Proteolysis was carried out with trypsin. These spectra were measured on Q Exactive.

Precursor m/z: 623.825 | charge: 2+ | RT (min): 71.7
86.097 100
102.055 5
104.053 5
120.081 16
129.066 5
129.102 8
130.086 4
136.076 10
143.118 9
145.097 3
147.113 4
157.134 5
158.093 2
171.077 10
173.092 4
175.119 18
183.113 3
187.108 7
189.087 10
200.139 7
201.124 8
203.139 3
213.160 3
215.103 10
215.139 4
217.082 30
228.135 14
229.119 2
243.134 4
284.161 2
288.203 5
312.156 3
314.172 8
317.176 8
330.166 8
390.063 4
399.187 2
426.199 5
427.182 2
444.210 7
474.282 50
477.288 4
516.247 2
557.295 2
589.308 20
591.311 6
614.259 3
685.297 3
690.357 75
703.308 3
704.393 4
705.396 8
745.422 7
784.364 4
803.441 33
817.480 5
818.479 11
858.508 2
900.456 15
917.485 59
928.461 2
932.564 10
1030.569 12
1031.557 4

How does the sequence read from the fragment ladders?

Charge 2+ and m/z 623.825 put the neutral mass of the precursor at 1245.635 Da.

y series, read from the C-terminus, beginning at water plus a proton (19.018):
y1 175.119: +156.101 = R
y2 288.203: +113.084 = L/I
y3 474.282: +186.079 = W
y4 589.308: +115.026 = D
y5 690.357: +101.049 = T
y6 803.441: +113.084 = L/I
y7 917.485: +114.044 = N
y8 1030.569: +113.084 = L/I
From the final y ion to the whole peptide (MH+): 216.07 = a gap that may be D + T, or E + S (this step gives no order)

Start at 1.007 (a proton) and follow the b series from the N-terminus:
b2 217.082: +216.075 = a gap that may be D + T, or E + S (this step gives no order)
b3 330.166: +113.084 = L/I
b4 444.210: +114.044 = N
b5 557.295: +113.085 = L/I

Together the steps give <216.075>LNLTDWLR, with each open stretch written as its mass. Each L may be isoleucine.

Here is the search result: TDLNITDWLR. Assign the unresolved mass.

The gap of 216.075 is TD, calculated 216.075.
The peptide's calculated mass is 1245.635 Da.

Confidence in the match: 99%
Fragment assignments: [(86.097, "Imm-L/I"), (158.093, "y1-NH3"), (175.119, "y1"), (189.087, "a2"), (200.139, "internal-LN-CO"), (201.124, "internal-DL-CO"), (215.139, "internal-IT"), (217.082, "b2"), (228.135, "internal-LN"), (229.119, "internal-DL"), (288.203, "y2"), (312.156, "b3-H2O"), (330.166, "b3"), (426.199, "b4-H2O"), (427.182, "b4-NH3"), (444.210, "b4"), (474.282, "y3"), (516.247, "internal-ITDW"), (557.295, "b5"), (589.308, "y4"), (690.357, "y5"), (803.441, "y6"), (900.456, "y7-NH3"), (917.485, "y7"), (1030.569, "y8")]
Likely also present: DVVILLDSITR (2+), giving b2 215.103, b3 314.172, y5 591.311, y6 704.393, y7 817.480